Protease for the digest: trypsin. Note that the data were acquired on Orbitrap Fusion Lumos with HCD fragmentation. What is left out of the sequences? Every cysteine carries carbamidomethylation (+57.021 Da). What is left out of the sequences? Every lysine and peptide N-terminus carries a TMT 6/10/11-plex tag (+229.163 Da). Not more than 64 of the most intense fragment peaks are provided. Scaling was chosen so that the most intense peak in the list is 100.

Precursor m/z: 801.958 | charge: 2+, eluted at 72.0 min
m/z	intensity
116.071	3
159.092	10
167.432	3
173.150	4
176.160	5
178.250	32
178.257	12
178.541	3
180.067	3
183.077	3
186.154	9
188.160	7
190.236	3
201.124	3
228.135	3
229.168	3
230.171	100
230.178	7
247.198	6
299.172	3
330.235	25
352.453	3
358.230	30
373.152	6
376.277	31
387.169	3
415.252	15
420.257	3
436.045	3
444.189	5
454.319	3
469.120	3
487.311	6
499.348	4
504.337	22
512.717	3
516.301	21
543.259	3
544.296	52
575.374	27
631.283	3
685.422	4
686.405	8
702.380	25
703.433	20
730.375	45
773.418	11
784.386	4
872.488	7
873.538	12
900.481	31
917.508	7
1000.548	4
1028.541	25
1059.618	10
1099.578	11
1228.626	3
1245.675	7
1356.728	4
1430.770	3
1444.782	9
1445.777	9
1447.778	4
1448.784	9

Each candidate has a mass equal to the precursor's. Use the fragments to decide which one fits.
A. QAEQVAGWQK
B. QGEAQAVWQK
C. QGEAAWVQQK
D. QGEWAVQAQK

Option D, QGEWAVQAQK.

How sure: very high, 99%
Peak annotations:
230.171,intact tag
544.296,b3
730.375,b4
376.277,y1
900.481,b6
358.230,b1
575.374,y3
1028.541,b7
330.235,a1
702.380,a4
504.337,y2
516.301,a3
703.433,y4
415.252,b2
873.538,y6
1099.578,b8
1059.618,y7
159.092,imm. W
686.405,y4-NH3
1245.675,y9
872.488,a6
373.152,int(GEW)
487.311,y2-NH3
444.189,int(GEWA)
784.386,b5-NH3
685.422,y4-H2O
1000.548,a7
299.172,int(AVQ)
387.169,int(EWA)
228.135,int(VQ)